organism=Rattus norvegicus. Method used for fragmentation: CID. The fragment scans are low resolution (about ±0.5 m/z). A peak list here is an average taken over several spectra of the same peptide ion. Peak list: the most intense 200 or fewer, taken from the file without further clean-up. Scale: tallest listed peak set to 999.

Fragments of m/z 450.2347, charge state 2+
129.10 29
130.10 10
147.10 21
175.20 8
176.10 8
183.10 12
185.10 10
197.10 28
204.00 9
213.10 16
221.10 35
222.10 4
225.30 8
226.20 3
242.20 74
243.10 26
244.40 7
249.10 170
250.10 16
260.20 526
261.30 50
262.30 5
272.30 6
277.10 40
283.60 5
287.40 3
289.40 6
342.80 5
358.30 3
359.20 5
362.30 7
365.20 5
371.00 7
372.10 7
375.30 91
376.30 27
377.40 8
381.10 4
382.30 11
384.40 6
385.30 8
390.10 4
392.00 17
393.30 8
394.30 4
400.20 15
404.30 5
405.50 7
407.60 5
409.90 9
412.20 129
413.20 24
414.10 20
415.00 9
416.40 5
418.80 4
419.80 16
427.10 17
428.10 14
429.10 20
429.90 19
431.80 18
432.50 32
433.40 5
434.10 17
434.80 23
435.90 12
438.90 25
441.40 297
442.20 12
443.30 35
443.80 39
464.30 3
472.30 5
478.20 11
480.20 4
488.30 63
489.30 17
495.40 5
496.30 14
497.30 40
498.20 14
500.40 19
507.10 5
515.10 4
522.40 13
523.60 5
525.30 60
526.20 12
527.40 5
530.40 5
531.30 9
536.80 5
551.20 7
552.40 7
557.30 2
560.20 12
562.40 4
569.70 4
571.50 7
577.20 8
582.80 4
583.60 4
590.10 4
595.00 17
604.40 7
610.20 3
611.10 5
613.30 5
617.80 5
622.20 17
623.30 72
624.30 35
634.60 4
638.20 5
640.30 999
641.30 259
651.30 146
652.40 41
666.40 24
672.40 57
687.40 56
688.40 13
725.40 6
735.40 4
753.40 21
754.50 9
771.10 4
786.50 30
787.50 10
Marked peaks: 129.10 = y1-H2O | 147.10 = y1 | 221.10 = a2 | 242.20 = y2-H2O | 249.10 = b2 | 260.20 = y2 | 375.30 = y3 | 376.30 = y3+i | 412.20 = b3 | 413.20 = b3+i | 441.40 = parent-H2O(2+) | 488.30 = y4 | 489.30 = y4+i | 497.30 = a4 | 525.30 = b4 | 526.20 = b4+i | 640.30 = b5 | 641.30 = b5+i | 651.30 = y5 | 652.40 = y5+i | 753.40 = b6 | 754.50 = b6+i
Likeliest peptide: E[Glu->pyro-Glu]HYIDLK
Posterior probability: 0.99
Next best: none close
PTMs: cyclisation to pyroglutamate on E1 | Theoretical neutral mass: 898.4549 Da | Matched intensity: 70% | Backbone bonds with an ion: 5 of 6 | Protein's organism: Rattus norvegicus | Order not fixed by the main ion series: E1-H2